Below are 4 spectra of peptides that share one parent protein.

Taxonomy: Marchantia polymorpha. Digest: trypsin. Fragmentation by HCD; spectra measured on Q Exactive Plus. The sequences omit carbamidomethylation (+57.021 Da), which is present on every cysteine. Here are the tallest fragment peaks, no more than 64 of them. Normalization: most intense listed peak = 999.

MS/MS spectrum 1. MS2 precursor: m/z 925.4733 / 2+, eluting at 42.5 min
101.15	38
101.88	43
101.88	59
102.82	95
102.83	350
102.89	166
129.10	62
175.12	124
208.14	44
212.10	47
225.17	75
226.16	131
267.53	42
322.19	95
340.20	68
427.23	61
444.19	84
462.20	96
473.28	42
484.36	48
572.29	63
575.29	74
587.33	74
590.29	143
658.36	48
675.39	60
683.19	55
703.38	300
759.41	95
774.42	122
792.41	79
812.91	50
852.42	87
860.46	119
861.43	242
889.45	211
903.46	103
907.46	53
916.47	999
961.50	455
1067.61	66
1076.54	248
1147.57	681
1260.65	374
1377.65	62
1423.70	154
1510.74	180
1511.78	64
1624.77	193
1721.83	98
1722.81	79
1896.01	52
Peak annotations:
y1 175.12
b2-H2O 208.14
PN internal 212.10
b2 226.16
b3-H2O 322.19
b3 340.20
b4 427.23
PNSY internal 462.20
y4 473.28
b5-H2O 572.29
y5 587.33
b5 590.29
y6 658.36
a6 675.39
b6 703.38
y7 759.41
b7 774.42
y15^2+ 812.91
y16-H2O^2+ 852.42
y8 860.46
y16^2+ 861.43
b8 889.45
p-H2O^2+ 916.47
y9 961.50
y10 1076.54
y11 1147.57
y12 1260.65
b13 1377.65
y13 1423.70
y14 1510.74
y15 1624.77
y16 1721.83
Best candidate: KPNSYIADTTTANAQVR (99%)

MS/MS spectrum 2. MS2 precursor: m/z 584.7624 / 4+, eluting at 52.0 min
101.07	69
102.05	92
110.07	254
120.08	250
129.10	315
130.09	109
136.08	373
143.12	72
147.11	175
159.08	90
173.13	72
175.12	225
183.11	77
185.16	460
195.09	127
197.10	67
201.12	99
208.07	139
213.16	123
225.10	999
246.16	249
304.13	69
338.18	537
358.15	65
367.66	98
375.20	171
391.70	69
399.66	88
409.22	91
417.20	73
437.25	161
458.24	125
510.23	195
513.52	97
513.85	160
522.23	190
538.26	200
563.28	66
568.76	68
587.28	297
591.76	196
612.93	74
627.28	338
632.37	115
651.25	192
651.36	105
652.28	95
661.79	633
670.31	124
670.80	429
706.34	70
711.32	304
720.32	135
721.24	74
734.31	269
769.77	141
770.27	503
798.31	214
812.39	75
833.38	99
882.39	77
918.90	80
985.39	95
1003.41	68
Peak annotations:
imm. E 102.05
imm. H 110.07
imm. Y 136.08
TG internal 159.08
VT-CO internal 173.13
y1 175.12
VT-H2O internal 183.11
IV-CO internal 185.16
GH internal 195.09
a2 197.10
VT internal 201.12
IV internal 213.16
b2 225.10
y2 246.16
b3 338.18
GHY internal 358.15
y6-CH4SO^2+ 367.66
y3 375.20
y6^2+ 399.66
b4 437.25
y4-CH4SO 458.24
b10^2+ 510.23
y4 522.23
y10-H2O^2+ 568.76
y5-CH4SO 587.28
b11^2+ 591.76
b12^2+ 627.28
b13-H2O^2+ 661.79
b13^2+ 670.80
b14-H2O^2+ 711.32
b14^2+ 720.32
y6-CH4SO 734.31
y6 798.31
y7-CH4SO 833.38
b9 882.39
Best candidate: SHIVTGDDGHYASVVM(ox)EM(ox)EAR (99%)

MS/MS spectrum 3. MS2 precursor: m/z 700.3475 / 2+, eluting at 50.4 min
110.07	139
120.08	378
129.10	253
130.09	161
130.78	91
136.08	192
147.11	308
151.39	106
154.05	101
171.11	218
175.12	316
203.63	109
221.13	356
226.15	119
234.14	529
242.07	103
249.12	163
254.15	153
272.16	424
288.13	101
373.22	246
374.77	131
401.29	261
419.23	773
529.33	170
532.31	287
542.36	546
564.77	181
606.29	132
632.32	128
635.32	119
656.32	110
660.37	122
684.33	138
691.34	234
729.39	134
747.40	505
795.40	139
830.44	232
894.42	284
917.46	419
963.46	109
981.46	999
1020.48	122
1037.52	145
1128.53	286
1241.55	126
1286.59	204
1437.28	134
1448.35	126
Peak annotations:
imm. F 120.08
y1-H2O 129.10
y1-NH3 130.09
y1 147.11
b2 171.11
TF-CO internal 221.13
y2 234.14
TF internal 249.12
b3-H2O 254.15
b3 272.16
b4 419.23
y5 532.31
y10^2+ 564.77
y11-H2O^2+ 606.29
y6 660.37
p-H2O^2+ 691.34
y7-H2O 729.39
y7 747.40
y8-CH4SO 830.44
y8 894.42
y9-CH4SO 917.46
b9-H2O 963.46
b9 981.46
b10-H2O 1020.48
y10 1128.53
y12 1286.59
Best candidate: LGTFSM(ox)SQLGQSK (99%)

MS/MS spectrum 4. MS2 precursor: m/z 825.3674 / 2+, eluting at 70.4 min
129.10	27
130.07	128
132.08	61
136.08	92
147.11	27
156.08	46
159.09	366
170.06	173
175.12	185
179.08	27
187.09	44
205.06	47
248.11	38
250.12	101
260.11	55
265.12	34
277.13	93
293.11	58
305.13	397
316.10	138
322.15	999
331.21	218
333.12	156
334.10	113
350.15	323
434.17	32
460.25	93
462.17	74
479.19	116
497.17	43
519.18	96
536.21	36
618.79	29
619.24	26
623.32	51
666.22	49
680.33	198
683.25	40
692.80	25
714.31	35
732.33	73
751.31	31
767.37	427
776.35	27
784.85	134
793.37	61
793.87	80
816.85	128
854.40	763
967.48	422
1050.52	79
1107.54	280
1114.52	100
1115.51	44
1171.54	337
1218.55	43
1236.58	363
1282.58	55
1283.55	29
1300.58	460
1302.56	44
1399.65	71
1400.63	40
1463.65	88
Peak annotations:
imm. Y 136.08
imm. W 159.09
y1 175.12
GM(ox) internal 205.06
YE-CO internal 265.12
YE internal 293.11
EGM(ox)-H2O internal 316.10
a2 322.15
y3 331.21
EGM(ox) internal 334.10
b2 350.15
y4 460.25
b3 479.19
YEGM(ox) internal 497.17
b4 536.21
y5 623.32
y6 680.33
b5 683.25
y13^2+ 732.33
y7 767.37
p-CH4SO^2+ 793.37
p-CH4SO^2+ 13C 793.87
p-NH3^2+ 816.85
y8 854.40
y9 967.48
y10-CH4SO 1050.52
y11-CH4SO 1107.54
y10 1114.52
y11 1171.54
y12-CH4SO 1236.58
y12-H2O 1282.58
y12-NH3 1283.55
y12 1300.58
y13-CH4SO 1399.65
y13 1463.65
Best candidate: WYEGM(ox)LSSGYEGVR (99%)

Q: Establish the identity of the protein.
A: magnesium chelatase (AXG93_2210s1010, A0A176VWT1).